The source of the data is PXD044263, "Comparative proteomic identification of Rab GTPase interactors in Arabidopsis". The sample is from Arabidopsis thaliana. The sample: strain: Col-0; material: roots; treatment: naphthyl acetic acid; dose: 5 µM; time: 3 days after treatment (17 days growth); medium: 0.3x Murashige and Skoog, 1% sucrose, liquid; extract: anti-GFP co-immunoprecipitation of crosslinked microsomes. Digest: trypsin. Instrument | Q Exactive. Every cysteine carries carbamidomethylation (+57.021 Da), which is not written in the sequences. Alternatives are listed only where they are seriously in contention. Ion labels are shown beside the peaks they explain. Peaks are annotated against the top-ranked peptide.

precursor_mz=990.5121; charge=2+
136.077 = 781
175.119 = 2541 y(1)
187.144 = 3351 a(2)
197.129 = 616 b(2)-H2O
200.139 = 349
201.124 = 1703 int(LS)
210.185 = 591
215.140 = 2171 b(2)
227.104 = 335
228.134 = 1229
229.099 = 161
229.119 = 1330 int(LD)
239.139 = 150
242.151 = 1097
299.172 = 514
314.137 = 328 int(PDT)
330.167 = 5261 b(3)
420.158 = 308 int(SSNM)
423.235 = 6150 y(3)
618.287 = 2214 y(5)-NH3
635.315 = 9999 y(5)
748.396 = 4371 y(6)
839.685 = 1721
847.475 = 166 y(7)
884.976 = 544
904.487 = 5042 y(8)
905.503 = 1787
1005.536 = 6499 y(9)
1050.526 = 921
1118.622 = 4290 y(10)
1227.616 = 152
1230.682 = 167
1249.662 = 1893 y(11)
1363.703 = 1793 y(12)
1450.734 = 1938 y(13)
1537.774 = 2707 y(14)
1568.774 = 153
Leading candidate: TLDLSSNMLTGVIPDTFR
Assignment confidence: almost certain
Could also be: none close
Modifications: none
Chemical formula: C86H142N22O29S
Share of listed intensity explained: 86%
Bond coverage: 14 of 17
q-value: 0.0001
Observed mass: 1979.010 Da
Stretches of unproven order: T1-L2, P14-D15, T16-F17